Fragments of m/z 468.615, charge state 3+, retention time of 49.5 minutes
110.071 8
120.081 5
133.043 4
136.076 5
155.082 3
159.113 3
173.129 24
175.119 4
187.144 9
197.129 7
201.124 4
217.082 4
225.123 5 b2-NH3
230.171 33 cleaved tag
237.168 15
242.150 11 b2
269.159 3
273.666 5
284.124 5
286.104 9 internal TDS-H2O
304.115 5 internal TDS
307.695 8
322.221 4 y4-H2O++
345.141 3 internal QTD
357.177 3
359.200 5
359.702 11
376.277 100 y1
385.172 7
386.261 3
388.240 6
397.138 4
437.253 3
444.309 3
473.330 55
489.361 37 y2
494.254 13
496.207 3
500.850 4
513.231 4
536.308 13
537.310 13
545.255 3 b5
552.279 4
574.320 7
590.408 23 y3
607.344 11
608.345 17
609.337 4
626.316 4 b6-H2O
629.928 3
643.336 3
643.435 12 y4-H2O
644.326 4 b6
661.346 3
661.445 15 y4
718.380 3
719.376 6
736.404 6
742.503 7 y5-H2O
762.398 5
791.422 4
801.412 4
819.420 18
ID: IQTDSVVATLK[TMT6plex], confident, 99%
Bonds covered: 7 of 10
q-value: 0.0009
Organism: Homo sapiens
Neutral mass: 1402.823 Da

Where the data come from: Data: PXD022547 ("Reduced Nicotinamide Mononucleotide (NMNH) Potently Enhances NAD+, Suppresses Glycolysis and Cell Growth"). Taxonomy: Homo sapiens. Sample conditions: material: cultured cells. Proteolytic enzyme: trypsin. How were the spectra acquired? On Orbitrap Fusion Lumos, using HCD.